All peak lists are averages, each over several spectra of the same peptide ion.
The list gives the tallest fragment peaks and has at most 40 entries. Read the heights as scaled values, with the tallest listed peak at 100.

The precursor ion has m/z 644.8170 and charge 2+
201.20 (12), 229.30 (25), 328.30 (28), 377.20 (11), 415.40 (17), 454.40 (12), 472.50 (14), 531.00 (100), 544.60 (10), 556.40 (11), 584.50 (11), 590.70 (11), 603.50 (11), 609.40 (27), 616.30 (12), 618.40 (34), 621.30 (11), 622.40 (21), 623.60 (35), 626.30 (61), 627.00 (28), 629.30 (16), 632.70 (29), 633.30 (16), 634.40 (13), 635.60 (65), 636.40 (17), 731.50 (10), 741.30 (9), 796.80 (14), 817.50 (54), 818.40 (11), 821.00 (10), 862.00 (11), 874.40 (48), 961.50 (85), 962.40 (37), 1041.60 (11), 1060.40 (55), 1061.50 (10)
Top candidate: DIVSGPVDEETK
Reliability: 99%
Mods: none
Intensity explained: 59%
Species: Schizosaccharomyces pombe
Stretches of unproven order: D1-I2, P6-V7, D8-E9, T11-K12
Peaks accounted for: 201.20 -> a2, 229.30 -> b2, 328.30 -> b3, 377.20 -> y3, 415.40 -> b4, 454.40 -> b5-H2O, 472.50 -> b5 or y9-H2O^2, 531.00 -> y10^2, 621.30 -> y5, 635.60 -> prec-H2O^2, 817.50 -> y7, 818.40 -> y7+i, 874.40 -> y8, 961.50 -> y9, 962.40 -> y9+i, 1041.60 -> b10, 1060.40 -> y10, 1061.50 -> y10+i

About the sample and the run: The sample analysed here came from Schizosaccharomyces pombe. Acquired with CID fragmentation. Fragment masses are of low resolution, good to about 0.5 m/z.